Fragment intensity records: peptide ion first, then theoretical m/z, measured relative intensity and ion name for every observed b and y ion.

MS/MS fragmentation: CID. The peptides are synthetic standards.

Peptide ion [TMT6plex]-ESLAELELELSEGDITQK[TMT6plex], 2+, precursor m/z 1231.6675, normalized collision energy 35
359.213   44 "b(1)+"; 376.276   118 "y(1)+"; 446.245   103 "b(2)+"; 504.334   118 "y(2)+"; 559.329   206 "b(3)+";
605.382   206 "y(3)+"; 630.366   264 "b(4)+"; 674.862   191 "y(10)++"; 718.466   470 "y(4)+"; 731.404   73 "y(11)++";
759.409   646 "b(5)+"; 833.493   59 "y(5)+"; 872.493   367 "b(6)+"; 890.514   588 "y(6)+"; 952.507   15 "y(15)++";
1001.535   999 "b(7)+"; 1019.557   323 "y(7)+"; 1106.589   705 "y(8)+"; 1114.619   500 "b(8)+"; 1219.673   588 "y(9)+";
1243.662   558 "b(9)+"; 1348.716   426 "y(10)+"; 1356.746   602 "b(10)+"; 1443.778   235 "b(11)+"; 1461.800   382 "y(11)+";
1572.821   250 "b(12)+"; 1590.842   264 "y(12)+"; 1629.842   59 "b(13)+"; 1703.927   264 "y(13)+"; 1744.869   294 "b(14)+";
1832.969   103 "y(14)+"; 1857.953   59 "b(15)+"; 1904.006   73 "y(15)+"; 1959.001   73 "b(16)+"

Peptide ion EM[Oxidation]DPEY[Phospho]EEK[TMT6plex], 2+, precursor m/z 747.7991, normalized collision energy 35
277.085   20 "b(2)+"; 376.276   559 "y(1)+"; 392.112   40 "b(3)+"; 489.165   10 "b(4)+"; 505.318   390 "y(2)+";
552.247   999 "y(6)++"; 609.760   559 "y(7)++"; 618.208   30 "b(5)+"; 634.361   999 "y(3)+"; 683.278   50 "y(8)++";
861.237   60 "b(6)+"; 877.391   370 "y(4)+"; 990.280   40 "b(7)+"; 1006.433   30 "y(5)+"; 1103.486   310 "y(6)+";
1119.322   50 "b(8)+"; 1218.513   90 "y(7)+"

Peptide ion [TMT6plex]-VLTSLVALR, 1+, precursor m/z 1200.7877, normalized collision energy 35
442.323   80 "b(2)+"; 458.309   10 "y(4)+"; 543.370   110 "b(3)+"; 571.393   20 "y(5)+"; 630.402   260 "b(4)+";
658.425   30 "y(6)+"; 743.486   500 "b(5)+"; 759.472   20 "y(7)+"; 842.555   799 "b(6)+"; 872.556   20 "y(8)+";
913.592   999 "b(7)+"; 1026.676   450 "b(8)+"

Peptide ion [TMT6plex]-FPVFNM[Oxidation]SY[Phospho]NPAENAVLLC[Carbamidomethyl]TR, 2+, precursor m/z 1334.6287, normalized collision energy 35
377.239   170 "b(1)+"; 436.197   290 "y(3)+"; 474.291   80 "b(2)+"; 549.281   350 "y(4)+"; 573.360   330 "b(3)+";
662.365   739 "y(5)+"; 679.348   10 "y(12)++"; 720.428   280 "b(4)+"; 761.434   310 "y(6)+"; 832.471   290 "y(7)+";
834.471   470 "b(5)+"; 844.379   20 "y(14)++"; 917.897   160 "y(15)++"; 946.514   719 "y(8)+"; 974.918   20 "y(16)++";
981.507   150 "b(6)+"; 1048.453   30 "y(17)++"; 1068.539   100 "b(7)+"; 1075.556   350 "y(9)+"; 1097.987   100 "y(18)++";
1146.594   420 "y(10)+"; 1243.646   999 "y(11)+"; 1311.568   549 "b(8)+"; 1357.689   400 "y(12)+"; 1425.611   360 "b(9)+";
1522.664   30 "b(10)+"; 1593.701   130 "b(11)+"; 1600.719   140 "y(13)+"; 1687.751   290 "y(14)+"; 1722.744   220 "b(12)+";
1834.786   140 "y(15)+"; 1836.786   110 "b(13)+"; 1907.824   80 "b(14)+"; 1948.829   190 "y(16)+"

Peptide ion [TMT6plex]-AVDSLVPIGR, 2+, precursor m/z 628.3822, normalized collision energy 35
232.140   10 "y(2)+"; 301.207   160 "b(1)+"; 345.224   20 "y(3)+"; 400.276   100 "b(2)+"; 442.277   260 "y(4)+";
515.303   969 "b(3)+"; 541.346   70 "y(5)+"; 602.335   80 "b(4)+"; 654.430   40 "y(6)+"; 715.419   250 "b(5)+";
741.462   999 "y(7)+"; 814.487   589 "b(6)+"; 856.489   180 "y(8)+"; 911.540   10 "b(7)+"; 955.557   180 "y(9)+";
1024.624   30 "b(8)+"; 1081.646   90 "b(9)+"